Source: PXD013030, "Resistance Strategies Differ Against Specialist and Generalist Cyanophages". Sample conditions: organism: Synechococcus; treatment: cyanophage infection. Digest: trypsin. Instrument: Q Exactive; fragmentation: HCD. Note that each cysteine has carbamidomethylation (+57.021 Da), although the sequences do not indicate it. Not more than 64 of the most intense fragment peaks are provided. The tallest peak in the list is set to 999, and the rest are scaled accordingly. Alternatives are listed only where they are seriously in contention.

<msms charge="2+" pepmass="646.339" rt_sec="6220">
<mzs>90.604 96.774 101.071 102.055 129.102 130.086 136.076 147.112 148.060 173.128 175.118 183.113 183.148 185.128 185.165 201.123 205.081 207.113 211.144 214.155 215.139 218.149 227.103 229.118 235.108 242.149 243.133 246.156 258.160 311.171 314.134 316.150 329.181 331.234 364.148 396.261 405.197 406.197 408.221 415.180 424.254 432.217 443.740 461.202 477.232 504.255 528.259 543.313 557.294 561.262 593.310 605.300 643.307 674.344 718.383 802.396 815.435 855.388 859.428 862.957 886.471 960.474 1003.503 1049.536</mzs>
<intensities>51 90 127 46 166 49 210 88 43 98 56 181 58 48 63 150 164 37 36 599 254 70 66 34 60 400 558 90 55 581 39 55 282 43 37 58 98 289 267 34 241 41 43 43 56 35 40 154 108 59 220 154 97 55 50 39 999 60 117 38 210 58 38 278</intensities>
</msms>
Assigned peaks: 175.118: y1 +R, 504.255: y4 +QNS, 605.300: y5 +T, 718.383: y6 +I, 815.435: y7 +P, 408.221: y7 2+, 886.471: y8 +A, 443.740: y8 2+, 1049.536: y9 +Y, 243.133: b2 +LE, 406.197: b3 +Y, 477.232: b4 +A, 215.139: a2, 364.148: int. EYA, 461.202: int. EYAP, 101.071: Q immonium, 102.055: E immonium, 136.076: Y immonium
Call: LEYAPITQNSR
Confidence in the match: 99%
PTMs: none | Chemical formula: C56H90N16O19 | Matched intensity: 41% | Neutral mass: 1290.663 Da | Residues whose order the peaks leave open: L1-E2, Q8-S10